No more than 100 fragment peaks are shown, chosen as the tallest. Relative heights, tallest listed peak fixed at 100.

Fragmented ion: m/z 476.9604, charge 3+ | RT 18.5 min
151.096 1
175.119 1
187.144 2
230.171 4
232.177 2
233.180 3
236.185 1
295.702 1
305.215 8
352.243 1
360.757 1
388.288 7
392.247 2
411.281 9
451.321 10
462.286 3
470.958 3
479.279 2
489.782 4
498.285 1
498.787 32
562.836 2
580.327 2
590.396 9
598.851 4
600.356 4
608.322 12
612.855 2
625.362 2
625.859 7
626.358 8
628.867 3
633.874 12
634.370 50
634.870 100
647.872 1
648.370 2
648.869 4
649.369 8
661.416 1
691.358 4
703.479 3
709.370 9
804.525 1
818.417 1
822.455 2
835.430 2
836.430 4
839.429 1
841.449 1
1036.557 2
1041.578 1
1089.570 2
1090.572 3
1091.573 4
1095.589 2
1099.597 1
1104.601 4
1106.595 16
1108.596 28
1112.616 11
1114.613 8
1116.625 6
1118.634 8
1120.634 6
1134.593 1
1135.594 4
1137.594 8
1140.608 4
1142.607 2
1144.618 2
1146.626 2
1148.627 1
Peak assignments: y2-NH3++ at 295.702, intact tag at 305.215, y3-NH3++ at 352.243, y3++ at 360.757, b1 at 392.247, y4++ at 411.281, y1 at 451.321, prec-H2O+++ at 470.958, b2 at 479.279, b6++ at 489.782, a3 at 580.327, y2-NH3 at 590.396, b3 at 608.322, b4-H2O at 691.358, y3-NH3 at 703.479, b4 at 709.370, y4-NH3 at 804.525, b5 at 822.455
ID: [TMTpro]-SSETLRK[TMTpro]
Reliability: almost certain, 99%
Mods: a TMTpro tag on the N-terminus and a TMTpro tag on K7
Calculated mass: 1427.8593 Da
Error: +0.0 ppm
Share of listed intensity explained: 17%
Backbone bonds with an ion: 6 of 6
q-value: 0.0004
Protein's organism: Mus musculus
Neutral mass: 1427.859 Da
Stretches of unproven order: none

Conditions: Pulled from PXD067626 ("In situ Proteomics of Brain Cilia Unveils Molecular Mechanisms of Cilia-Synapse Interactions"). The sample analysed here came from Mus musculus. The sample: extract: streptavidin-enriched biotinylated proteins; fraction: fraction 6. Proteins were subjected to digestion with trypsin. The peptide ions were fragmented by HCD.